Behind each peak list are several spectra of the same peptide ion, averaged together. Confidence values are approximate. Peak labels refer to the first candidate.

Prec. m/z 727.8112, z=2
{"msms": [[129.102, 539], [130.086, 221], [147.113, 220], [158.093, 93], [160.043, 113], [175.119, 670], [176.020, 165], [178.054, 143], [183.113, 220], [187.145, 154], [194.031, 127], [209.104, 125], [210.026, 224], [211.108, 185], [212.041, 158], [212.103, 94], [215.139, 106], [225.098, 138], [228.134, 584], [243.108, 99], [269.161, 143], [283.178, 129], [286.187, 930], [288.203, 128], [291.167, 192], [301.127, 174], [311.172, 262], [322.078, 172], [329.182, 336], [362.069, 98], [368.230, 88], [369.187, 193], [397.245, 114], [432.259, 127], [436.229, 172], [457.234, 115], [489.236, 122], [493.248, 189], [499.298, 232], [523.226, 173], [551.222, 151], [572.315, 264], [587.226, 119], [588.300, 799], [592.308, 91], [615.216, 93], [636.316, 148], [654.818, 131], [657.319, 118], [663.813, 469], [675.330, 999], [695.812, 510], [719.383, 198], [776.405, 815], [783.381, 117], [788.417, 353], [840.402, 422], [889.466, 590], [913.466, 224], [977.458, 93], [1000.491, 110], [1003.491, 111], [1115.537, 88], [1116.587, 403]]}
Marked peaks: y1 +R (175.12), y4 +ASV (432.26), y6 +GM(+15.99) (636.32), y7 +F (783.38), y8 +G (840.40), y9 +H (977.46), y9++ (489.24), b6 (615.22), y1-NH3 (158.09), y6-CH4SO (572.32), y7-CH4SO (719.38), y8-CH4SO (776.41), y9-CH4SO (913.47), y9-CH4SO++ (457.23), y10-CH4SO (1000.49), y11-CH4SO (1115.54), b3-CH4SO (212.10), b6-CH4SO (551.22), a6 (587.23), parent-CH4SO++ (695.81)
Match: AGM(+15.99)DSHGFGM(+15.99)ASVR (prob. 90%)
Modifications: oxidation on M3 and oxidation on M10
Molecular formula: C58H91N19O21S2
Calculated mass: 1453.6078 Da
Source protein: 2-amino-3-ketobutyrate coenzyme A ligase (kbl, P0AB77)
Order taken from the database: A1-S5, G9-M10, A11-V13

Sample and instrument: The sample was sourced from Escherichia coli. The technique used to fragment the peptides was HCD.